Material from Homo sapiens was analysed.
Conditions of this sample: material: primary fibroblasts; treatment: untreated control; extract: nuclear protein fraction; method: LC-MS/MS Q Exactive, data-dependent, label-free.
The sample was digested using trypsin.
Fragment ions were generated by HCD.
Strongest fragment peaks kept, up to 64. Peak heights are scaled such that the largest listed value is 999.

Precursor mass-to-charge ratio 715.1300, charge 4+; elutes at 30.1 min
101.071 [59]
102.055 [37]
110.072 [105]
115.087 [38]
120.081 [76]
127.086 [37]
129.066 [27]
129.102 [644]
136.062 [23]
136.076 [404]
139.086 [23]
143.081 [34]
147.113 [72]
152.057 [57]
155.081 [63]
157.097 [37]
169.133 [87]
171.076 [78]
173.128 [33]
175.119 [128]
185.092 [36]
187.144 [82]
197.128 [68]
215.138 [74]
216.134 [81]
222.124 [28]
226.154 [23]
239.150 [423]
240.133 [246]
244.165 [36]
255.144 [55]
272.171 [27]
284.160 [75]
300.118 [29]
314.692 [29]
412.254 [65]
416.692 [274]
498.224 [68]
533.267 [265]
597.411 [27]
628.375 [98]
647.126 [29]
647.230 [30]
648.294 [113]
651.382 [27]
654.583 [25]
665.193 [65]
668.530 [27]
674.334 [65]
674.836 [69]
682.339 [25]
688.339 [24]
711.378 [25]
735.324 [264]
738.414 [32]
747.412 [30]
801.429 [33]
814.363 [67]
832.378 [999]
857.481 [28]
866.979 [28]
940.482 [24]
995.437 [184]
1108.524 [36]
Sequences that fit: {"QKPVSKPGPNKVTSSITIYPSDSSSPR": "high"}
Molecular formula: C124H205N35O42
Monoisotopic mass: 2856.4981 Da
Explained intensity: 70%
Bond coverage: 8 of 26
From protein: Leucine zipper protein 1 (LUZP1, Q86V48)
Taxon: Homo sapiens
Residues whose order the peaks leave open: Q1-T17
Peak assignments: 175.119 -> y1+ +R, 272.171 -> y2+ +P, 533.267 -> y5+ +SSS, 648.294 -> y6+ +D, 735.324 -> y7+ +S, 832.378 -> y8+ +P, 416.692 -> y8++, 995.437 -> y9+ +Y, 498.224 -> y9++, 1108.524 -> y10+ +I, 255.144 -> y2-NH3+, 814.363 -> y8-H2O+, 239.150 -> b2-H2O+, 240.133 -> b2-NH3+, 120.081 -> b2-H2O++, 651.382 -> b6-NH3+, 866.979 -> b17-NH3++, 101.071 -> a1+, 127.086 -> internal PG-CO, 155.081 -> internal PG, 157.097 -> internal PS-CO, 169.133 -> internal PV-CO, 185.092 -> internal PS, 187.144 -> internal IT-CO, 197.128 -> internal PV, 215.138 -> internal IT, 216.134 -> internal SK, 226.154 -> internal KP, 284.160 -> internal PVS, 300.118 -> internal PSD, 412.254 -> internal KPVS, 136.076 -> immonium Y